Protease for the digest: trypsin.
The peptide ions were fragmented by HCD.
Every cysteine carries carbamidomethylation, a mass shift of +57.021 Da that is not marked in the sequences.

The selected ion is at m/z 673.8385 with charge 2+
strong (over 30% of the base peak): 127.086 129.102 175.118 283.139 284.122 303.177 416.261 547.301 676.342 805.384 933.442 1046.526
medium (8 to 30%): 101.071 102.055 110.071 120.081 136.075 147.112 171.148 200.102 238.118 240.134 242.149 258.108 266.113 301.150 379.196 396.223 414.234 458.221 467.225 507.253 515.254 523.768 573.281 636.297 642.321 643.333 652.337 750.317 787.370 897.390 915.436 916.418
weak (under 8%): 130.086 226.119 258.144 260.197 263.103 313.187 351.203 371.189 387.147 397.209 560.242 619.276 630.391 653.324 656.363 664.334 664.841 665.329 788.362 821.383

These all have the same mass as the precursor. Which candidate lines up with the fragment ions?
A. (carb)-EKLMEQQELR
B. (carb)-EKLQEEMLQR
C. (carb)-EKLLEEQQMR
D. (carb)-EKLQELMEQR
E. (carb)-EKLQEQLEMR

Answer B: (carb)-EKLQEEMLQR. Match counts for b and y ions: 7 for A, 12 for B, 8 for C, 10 for D and 9 for E.

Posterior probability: 99%
Ions assigned:
175.118 → y1
303.177 → y2
416.261 → y3
547.301 → y4
676.342 → y5
805.384 → y6
933.442 → y7
467.225 → y7^2
1046.526 → y8
523.768 → y8^2
301.150 → b2
414.234 → b3
787.370 → y6-H2O
788.362 → y6-NH3
915.436 → y7-H2O
916.418 → y7-NH3
458.221 → y7-H2O^2
515.254 → y8-NH3^2
283.139 → b2-H2O
284.122 → b2-NH3
396.223 → b3-H2O
397.209 → b3-NH3
653.324 → b5-H2O
665.329 → p-NH3^2
242.149 → int(LQ)
258.108 → int(QE)
371.189 → int(LQE)
387.147 → int(QEE)
101.071 → Imm-Q
102.055 → Imm-E